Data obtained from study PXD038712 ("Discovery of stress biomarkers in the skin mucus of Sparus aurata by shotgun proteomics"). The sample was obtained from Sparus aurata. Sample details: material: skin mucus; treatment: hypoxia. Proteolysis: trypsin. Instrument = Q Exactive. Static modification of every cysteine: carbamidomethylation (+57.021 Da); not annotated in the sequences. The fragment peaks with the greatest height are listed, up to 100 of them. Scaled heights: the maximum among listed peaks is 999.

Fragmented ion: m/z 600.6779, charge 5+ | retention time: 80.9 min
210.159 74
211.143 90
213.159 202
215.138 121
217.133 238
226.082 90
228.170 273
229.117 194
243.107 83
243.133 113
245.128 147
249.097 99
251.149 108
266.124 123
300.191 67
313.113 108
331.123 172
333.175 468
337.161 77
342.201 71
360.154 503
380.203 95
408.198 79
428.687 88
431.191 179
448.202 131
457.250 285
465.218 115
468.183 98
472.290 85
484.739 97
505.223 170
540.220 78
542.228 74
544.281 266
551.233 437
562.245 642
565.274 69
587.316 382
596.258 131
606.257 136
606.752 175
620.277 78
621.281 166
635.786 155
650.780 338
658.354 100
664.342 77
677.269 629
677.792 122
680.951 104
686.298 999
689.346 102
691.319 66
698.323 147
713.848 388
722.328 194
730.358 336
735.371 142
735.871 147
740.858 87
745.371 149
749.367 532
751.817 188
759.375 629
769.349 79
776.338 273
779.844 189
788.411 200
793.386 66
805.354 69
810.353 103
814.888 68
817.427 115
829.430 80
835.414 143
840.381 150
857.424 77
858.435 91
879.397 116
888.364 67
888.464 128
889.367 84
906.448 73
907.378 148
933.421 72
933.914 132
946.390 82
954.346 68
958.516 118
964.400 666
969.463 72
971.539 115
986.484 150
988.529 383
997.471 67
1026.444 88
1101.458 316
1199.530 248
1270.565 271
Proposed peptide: KVPFDASTLHQSDAMAAQHGMVDGGDGEK (99%)
PTMs: none; Elemental formula: C125H195N37O45S2; Calculated mass: 2998.3549 Da; Share of listed intensity explained: 56%; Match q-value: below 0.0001; Observed mass: 2998.353 Da; Residues the ladder does not order: K1-V2, P3-F4, S7-L9, H10-Q11, S12-D13, A17-Q18, G27-K29
Labelled peaks:
| m/z | ion |
|---|---|
| 333.175 | y3 |
| 448.202 | y4 |
| 505.223 | y5 |
| 562.245 | y6 |
| 677.269 | y7 |
| 776.338 | y8 |
| 907.378 | y9 |
| 964.400 | y10 |
| 1101.458 | y11 |
| 551.233 | y11++ |
| 650.780 | y13++ |
| 686.298 | y14++ |
| 751.817 | y15++ |
| 888.364 | y18++ |
| 680.951 | y20+++ |
| 228.170 | b2 |
| 472.290 | b4 |
| 587.316 | b5 |
| 658.354 | b6 |
| 713.848 | b13++ |
| 749.367 | b14++ |
| 814.888 | b15++ |
| 889.367 | y9-H2O |
| 946.390 | y10-H2O |
| 542.228 | y11-H2O++ |
| 606.257 | y12-H2O++ |
| 606.752 | y12-NH3++ |
| 677.792 | y14-NH3++ |
| 210.159 | b2-H2O |
| 211.143 | b2-NH3 |
| 740.858 | b14-NH3++ |
| 215.138 | internal TL |
| 217.133 | internal PF-CO |
| 245.128 | internal PF |
| 251.149 | internal LH |
| 266.124 | internal HQ |
| 313.113 | internal QSD-H2O |
| 331.123 | internal QSD |
| 337.161 | internal AQH |
| 360.154 | internal PFD |
| 408.198 | internal AAQH |
| 431.191 | internal PFDA |
| 468.183 | internal HQSD |